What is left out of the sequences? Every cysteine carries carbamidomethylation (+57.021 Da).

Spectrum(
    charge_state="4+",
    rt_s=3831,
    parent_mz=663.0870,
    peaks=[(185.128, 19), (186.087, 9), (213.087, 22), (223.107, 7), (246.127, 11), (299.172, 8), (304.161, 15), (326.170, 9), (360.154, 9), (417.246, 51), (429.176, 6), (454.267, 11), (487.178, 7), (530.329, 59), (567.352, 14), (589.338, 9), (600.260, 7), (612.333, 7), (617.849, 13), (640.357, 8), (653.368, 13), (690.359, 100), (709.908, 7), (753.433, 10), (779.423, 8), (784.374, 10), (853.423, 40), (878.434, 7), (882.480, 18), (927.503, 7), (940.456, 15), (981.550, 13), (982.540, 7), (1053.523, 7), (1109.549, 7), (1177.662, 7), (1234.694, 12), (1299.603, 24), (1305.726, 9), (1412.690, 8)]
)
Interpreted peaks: 185.128 b2 | 186.087 int. GQ | 213.087 int. DP | 299.172 int. IGQ | 304.161 y2 | 326.170 int. PDL | 360.154 int. PDF | 417.246 y3 | 454.267 int. PDLK | 530.329 y4 | 567.352 int. PDLKL | 612.333 b6 | 690.359 y5 | 853.423 y6 | 940.456 y7 | 1109.549 b11 | 1299.603 y10 | 1412.690 y11
First choice: ALIGQEGDPDLKLPDFSYCILER [99%]
Monoisotopic mass: 2648.3156 Da; Bond coverage: 11 of 22; Taxon: Homo sapiens; Observed mass: 2648.319 Da; Stretches of unproven order: A1-L2, I3-E6, G7-L11, P14-F16, E22-R23

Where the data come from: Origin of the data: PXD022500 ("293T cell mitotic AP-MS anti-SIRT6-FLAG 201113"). The sample comes from Homo sapiens. Experimental condition: strain: HEK293T; material: cells; treatment: paclitaxel (mitotic arrest); time: mitosis; medium: DMEM with 10% fetal bovine serum; extract: anti-FLAG immunoprecipitation, in-gel digest. The sample was digested using trypsin. MS/MS on Q Exactive HF, fragmentation by HCD.